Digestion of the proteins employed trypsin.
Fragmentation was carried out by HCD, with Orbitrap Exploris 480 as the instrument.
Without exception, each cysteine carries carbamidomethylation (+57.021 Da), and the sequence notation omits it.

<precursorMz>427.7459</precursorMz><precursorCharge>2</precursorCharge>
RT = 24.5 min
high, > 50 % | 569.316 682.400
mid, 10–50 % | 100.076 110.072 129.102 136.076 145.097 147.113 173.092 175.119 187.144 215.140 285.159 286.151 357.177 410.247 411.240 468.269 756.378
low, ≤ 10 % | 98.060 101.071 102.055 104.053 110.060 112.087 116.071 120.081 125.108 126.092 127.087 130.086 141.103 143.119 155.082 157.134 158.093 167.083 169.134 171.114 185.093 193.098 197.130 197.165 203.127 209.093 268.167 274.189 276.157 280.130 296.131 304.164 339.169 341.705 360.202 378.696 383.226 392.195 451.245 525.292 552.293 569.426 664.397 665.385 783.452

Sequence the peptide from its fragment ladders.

Precursor m/z 427.7459, charge 2+, neutral mass 853.477 Da.

The y series goes from the C-terminus, and its starting value is water plus a proton (19.018):
y1 175.119: +156.101 = R
y2 274.189: +99.070 = V
y3 411.240: +137.051 = H
y4 468.269: +57.029 = G
y5 569.316: +101.047 = T
y6 682.400: +113.084 = L/I
y7 783.452: +101.052 = T
End of the y ladder to MH+: 71.03 = A

The peptide matched here is ATLTGHVR; its mass is calculated as 853.477 Da. Telling L from I takes more than these masses.

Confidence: 99%
What each peak is:
mz,ion
569.32,y5
682.40,y6
468.27,y4
175.12,y1
145.10,a2
187.14,internal TL-28
173.09,b2
110.07,Imm-H
411.24,y3
215.14,internal TL
285.16,y5^2+
155.08,b2-18
268.17,b3-18
274.19,y2
341.71,y6^2+
197.13,internal TL-18
783.45,y7
158.09,y1-17
383.23,y7-18^2+
552.29,y5-17
276.16,y5-18^2+
664.40,y6-18
112.09,Imm-R-17
451.25,y4-17
665.39,y6-17